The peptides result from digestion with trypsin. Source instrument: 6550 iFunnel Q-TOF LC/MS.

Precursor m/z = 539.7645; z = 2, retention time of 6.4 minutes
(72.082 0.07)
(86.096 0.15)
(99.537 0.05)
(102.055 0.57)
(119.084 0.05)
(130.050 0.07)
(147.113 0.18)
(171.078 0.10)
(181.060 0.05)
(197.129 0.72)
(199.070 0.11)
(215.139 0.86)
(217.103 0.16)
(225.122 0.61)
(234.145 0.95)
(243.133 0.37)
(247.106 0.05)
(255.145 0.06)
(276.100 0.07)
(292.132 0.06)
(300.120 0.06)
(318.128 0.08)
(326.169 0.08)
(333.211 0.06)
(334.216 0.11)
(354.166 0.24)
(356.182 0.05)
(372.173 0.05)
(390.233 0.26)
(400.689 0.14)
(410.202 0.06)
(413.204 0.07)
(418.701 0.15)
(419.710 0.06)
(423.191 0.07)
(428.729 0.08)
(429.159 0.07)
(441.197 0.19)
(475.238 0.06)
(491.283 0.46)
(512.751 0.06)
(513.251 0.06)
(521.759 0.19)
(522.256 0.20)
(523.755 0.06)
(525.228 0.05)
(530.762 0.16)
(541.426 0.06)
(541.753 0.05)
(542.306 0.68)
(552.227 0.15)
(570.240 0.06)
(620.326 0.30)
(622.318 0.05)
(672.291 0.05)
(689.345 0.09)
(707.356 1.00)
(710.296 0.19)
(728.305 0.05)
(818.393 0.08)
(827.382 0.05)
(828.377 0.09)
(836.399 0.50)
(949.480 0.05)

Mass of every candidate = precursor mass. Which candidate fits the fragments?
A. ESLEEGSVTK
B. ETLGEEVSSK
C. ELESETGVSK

Final answer: C, ELESETGVSK.

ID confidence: very high, 99%
Fragment ions: 72.082 is immonium V; 86.096 is immonium L/I; 102.055 is a1; 147.113 is y1; 215.139 is a2; 225.122 is b2-H2O; 234.145 is y2; 243.133 is b2; 300.120 is int. SET-H2O; 318.128 is int. SET; 333.211 is y3; 354.166 is b3-H2O; 372.173 is b3; 390.233 is y4; 418.701 is y8^2; 441.197 is b4-H2O; 475.238 is y9^2; 491.283 is y5; 530.762 is prec-H2O^2; 570.240 is b5-H2O; 620.326 is y6; 689.345 is y7-H2O; 707.356 is y7; 728.305 is b7-H2O; 818.393 is y8-H2O; 827.382 is b8-H2O; 836.399 is y8; 949.480 is y9